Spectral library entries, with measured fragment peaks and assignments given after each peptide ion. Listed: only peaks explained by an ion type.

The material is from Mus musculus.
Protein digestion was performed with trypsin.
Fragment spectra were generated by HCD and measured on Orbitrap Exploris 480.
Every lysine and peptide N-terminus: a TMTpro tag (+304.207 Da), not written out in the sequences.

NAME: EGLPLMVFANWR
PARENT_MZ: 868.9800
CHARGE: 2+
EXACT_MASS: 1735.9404
104.053 [14.3] "immonium M"
112.087 [8.6] "immonium R-NH3"
120.081 [64.4] "immonium F"
158.093 [15.2] "y1-NH3+"
159.092 [20.3] "immonium W"
175.119 [57.8] "y1+"
183.149 [13.0] "internal LP-CO"
211.144 [26.4] "internal LP"
301.130 [6.4] "internal NW"
305.214 [31.9] "whole tag"
342.185 [31.0] "internal PLM"
344.172 [14.0] "y2-NH3+"
361.198 [15.0] "y2+"
406.262 [15.8] "a1+"
434.257 [35.7] "b1+"
441.253 [23.2] "internal PLMV"
458.215 [19.8] "y3-NH3+"
475.242 [9.0] "y3+"
491.279 [60.9] "b2+"
546.278 [15.7] "y4+"
576.369 [54.0] "a3+"
588.322 [8.9] "internal PLMVF"
604.364 [70.9] "b3+"
659.359 [8.7] "internal PLMVFA"
693.349 [19.9] "y5+"
792.417 [13.7] "y6+"
814.501 [41.1] "b5+"
923.458 [16.5] "y7+"
945.542 [30.2] "b6+"
1044.611 [14.8] "b7+"
1116.569 [7.2] "y9-NH3+"
1133.594 [100.0] "y9+"
1246.679 [8.5] "y10+"
1303.699 [60.9] "y11+"
Confidence: 0.99

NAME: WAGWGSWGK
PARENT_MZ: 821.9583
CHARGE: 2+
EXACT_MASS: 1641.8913
159.092 [24.4] "immonium W"
244.108 [4.7] "internal GW"
305.214 [63.6] "whole tag"
315.145 [13.4] "internal AGW"
372.168 [9.2] "internal AGWG"
451.321 [58.3] "y1+"
463.300 [67.7] "a1+"
491.295 [100.0] "b1+"
508.343 [73.9] "y2+"
562.333 [54.0] "b2+"
619.355 [53.5] "b3+"
694.424 [37.3] "y3+"
777.441 [41.5] "a4+"
781.456 [24.9] "y4+"
805.436 [23.7] "b4+"
838.478 [55.0] "y5+"
862.459 [32.8] "b5+"
921.494 [13.3] "a6+"
931.478 [10.9] "b6-H2O+"
949.489 [35.7] "b6+"
1024.557 [18.0] "y6+"
1081.579 [41.3] "y7+"
1107.573 [13.7] "a7+"
1135.567 [9.5] "b7+"
1152.617 [34.1] "y8+"
1192.590 [9.6] "b8+"
Confidence: 0.99

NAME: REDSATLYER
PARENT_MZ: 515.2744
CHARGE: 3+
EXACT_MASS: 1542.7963
102.056 [8.7] "immonium E"
112.087 [14.5] "immonium R-NH3"
136.076 [46.9] "immonium Y"
158.093 [13.4] "y1-NH3+"
175.119 [100.0] "y1+"
231.162 [6.4] "b1++"
260.124 [4.4] "internal SAT"
265.119 [8.6] "internal YE-CO"
286.151 [8.9] "y2-H2O+"
287.135 [8.6] "y2-NH3+"
293.114 [11.7] "internal YE"
295.683 [4.8] "b2++"
304.162 [9.0] "y2+"
353.197 [46.7] "b3++"
450.199 [16.4] "y3-NH3+"
467.226 [22.9] "y3+"
473.750 [10.0] "b6-H2O++"
482.755 [18.1] "b6++"
539.298 [13.6] "b7++"
563.282 [3.9] "y4-NH3+"
573.333 [7.0] "b2-NH3+"
580.310 [18.6] "y4+"
620.831 [5.7] "b8++"
681.359 [27.4] "y5+"
688.361 [10.9] "b3-NH3+"
752.395 [14.1] "y6+"
775.394 [8.3] "b4-NH3+"
821.417 [5.0] "y7-H2O+"
839.428 [60.4] "y7+"
954.456 [12.1] "y8+"
964.505 [5.8] "b6+"
1065.486 [5.9] "y9-H2O+"
1083.497 [19.5] "y9+"
Confidence: 0.99

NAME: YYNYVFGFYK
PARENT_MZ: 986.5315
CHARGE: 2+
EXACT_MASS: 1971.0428
120.081 [30.4] "immonium F"
136.076 [32.4] "immonium Y"
305.215 [89.7] "whole tag"
440.285 [18.5] "a1+"
441.178 [8.1] "internal YNY"
451.321 [100.0] "y1+"
468.279 [36.5] "b1+"
614.388 [7.6] "y2+"
631.343 [17.3] "b2+"
745.389 [36.1] "b3+"
761.456 [8.7] "y3+"
818.477 [5.7] "y4+"
880.455 [21.5] "a4+"
908.451 [45.0] "b4+"
965.545 [9.0] "y5+"
979.526 [6.2] "a5+"
1007.520 [8.2] "b5+"
Confidence: 0.99